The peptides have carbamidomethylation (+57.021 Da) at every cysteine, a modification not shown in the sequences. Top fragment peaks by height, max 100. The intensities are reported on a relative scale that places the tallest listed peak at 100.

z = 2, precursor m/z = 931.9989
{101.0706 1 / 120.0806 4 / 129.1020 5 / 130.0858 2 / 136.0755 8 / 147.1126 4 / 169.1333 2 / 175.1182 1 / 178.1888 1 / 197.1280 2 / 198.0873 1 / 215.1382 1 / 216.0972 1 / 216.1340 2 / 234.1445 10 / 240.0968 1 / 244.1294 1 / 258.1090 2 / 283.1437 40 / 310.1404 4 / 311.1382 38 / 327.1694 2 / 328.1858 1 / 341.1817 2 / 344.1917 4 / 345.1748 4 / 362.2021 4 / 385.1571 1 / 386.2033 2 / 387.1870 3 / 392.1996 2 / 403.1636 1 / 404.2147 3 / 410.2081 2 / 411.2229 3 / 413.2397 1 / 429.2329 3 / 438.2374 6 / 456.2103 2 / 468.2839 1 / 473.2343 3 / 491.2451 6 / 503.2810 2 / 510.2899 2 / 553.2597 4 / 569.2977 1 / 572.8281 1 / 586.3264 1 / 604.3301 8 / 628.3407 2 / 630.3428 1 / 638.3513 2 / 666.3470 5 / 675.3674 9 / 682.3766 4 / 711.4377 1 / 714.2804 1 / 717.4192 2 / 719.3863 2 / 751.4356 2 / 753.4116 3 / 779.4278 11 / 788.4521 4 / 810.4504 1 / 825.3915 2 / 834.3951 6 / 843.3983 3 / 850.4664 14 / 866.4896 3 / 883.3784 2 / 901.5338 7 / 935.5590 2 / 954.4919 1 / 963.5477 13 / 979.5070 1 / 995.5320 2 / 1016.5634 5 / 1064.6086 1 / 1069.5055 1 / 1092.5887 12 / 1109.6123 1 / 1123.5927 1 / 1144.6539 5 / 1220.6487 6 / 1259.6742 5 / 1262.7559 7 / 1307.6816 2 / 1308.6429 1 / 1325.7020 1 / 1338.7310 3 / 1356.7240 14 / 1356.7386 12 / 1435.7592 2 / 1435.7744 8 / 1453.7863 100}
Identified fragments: y1 +K at 147.11, y2 +S at 234.14, y3 +Q at 362.20, y4 +E at 491.25, y5 +L at 604.33, y6 +A at 675.37, y7 +L at 788.45, y8 +L at 901.53, y9 +D at 1016.56, y10 +K at 1144.65, y10++ at 572.83, y12 +PD at 1356.74, y13 +P at 1453.79, y15++ +FV at 850.47, b2 +YF at 311.14, b3 +V at 410.21, b11 at 1259.67, b11++ at 630.34, y1-H2O at 129.10, y1-NH3 at 130.09, y2-H2O at 216.13, y3-H2O at 344.19, y3-NH3 at 345.17, y4-H2O at 473.23, y5-H2O at 586.33, y12-H2O at 1338.73, y13-H2O at 1435.77, b3-H2O at 392.20, a2 at 283.14, VP-CO internal at 169.13, VP internal at 197.13, QS-H2O internal at 198.09, QS internal at 216.10, EQ-H2O internal at 240.10, DK internal at 244.13, EQ internal at 258.11, PPD internal at 310.14, PDK internal at 341.18, DLLA internal at 413.24, PPDK internal at 438.24, PDKD internal at 456.21, PPDKD internal at 553.26, PPDKDL internal at 666.35, PDKDLL internal at 682.38, immonium Q at 101.07, immonium F at 120.08, immonium Y at 136.08
Call: YFVPPDKDLLALEQSK - 0.99
Modifications: none
Elemental formula: C87H135N19O26
Monoisotopic mass: 1861.9826 Da
Precursor error: +0.4 ppm
Explained intensity: 72%
Backbone bonds with an ion: 14 of 15
Precursor neutral mass: 1861.983 Da

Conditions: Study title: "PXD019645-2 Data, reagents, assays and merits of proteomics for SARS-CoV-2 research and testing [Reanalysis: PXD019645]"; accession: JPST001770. Enzyme used for proteolysis: trypsin. Instrument used: Orbitrap Fusion Lumos.